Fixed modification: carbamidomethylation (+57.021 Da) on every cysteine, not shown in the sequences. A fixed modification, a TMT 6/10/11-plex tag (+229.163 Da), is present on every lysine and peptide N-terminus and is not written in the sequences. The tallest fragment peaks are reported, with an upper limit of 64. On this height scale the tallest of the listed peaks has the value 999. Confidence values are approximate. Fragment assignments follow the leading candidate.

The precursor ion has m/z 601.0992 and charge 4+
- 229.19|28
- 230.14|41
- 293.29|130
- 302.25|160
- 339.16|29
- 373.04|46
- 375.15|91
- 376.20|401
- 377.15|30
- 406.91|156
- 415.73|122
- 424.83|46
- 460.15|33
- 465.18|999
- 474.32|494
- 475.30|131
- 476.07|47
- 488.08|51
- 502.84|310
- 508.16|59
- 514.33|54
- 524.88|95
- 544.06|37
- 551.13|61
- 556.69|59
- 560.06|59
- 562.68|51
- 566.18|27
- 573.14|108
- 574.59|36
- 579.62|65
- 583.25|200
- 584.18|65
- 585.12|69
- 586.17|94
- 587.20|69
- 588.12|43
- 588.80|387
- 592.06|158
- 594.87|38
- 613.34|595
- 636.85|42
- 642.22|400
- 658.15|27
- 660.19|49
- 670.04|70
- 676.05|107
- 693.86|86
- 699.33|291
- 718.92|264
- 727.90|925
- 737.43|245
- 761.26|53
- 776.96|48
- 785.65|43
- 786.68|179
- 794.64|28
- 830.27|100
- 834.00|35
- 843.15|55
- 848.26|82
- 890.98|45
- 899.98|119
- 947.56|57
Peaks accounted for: 376.20 is y1; 302.25 is y3^2; 613.34 is y9^2; 642.22 is y10^2; 727.90 is y12^2; 947.56 is b7; 474.32 is b7^2; 502.84 is b8^2; 588.80 is b10^2; 693.86 is b12^2; 737.43 is b13^2; 899.98 is b16^2; 718.92 is y12-H2O^2; 699.33 is y11^2 or y4-NH3; 377.15 is y1 13C
Possible identities: {"VLAFTSVGDGPLSDPIQVK": "99%"}
Formula: C104[13C]8H183N23[15N]2O32 | Monoisotopic mass: 2400.3670 Da | Intensity explained: 52% | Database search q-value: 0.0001 | From protein: Receptor-type tyrosine-protein phosphatase S (Ptprs, B0V2N1) | Residues: 488-506 | Species: Mus musculus

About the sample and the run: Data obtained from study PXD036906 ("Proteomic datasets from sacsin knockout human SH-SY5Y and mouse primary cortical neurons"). The origin of the sample is Mus musculus. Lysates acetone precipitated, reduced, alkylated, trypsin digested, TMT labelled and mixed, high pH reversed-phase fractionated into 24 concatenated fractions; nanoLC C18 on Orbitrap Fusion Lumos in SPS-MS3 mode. The protease here was trypsin. Fragmentation: CID. Fragment masses are of low resolution, good to about 0.5 m/z.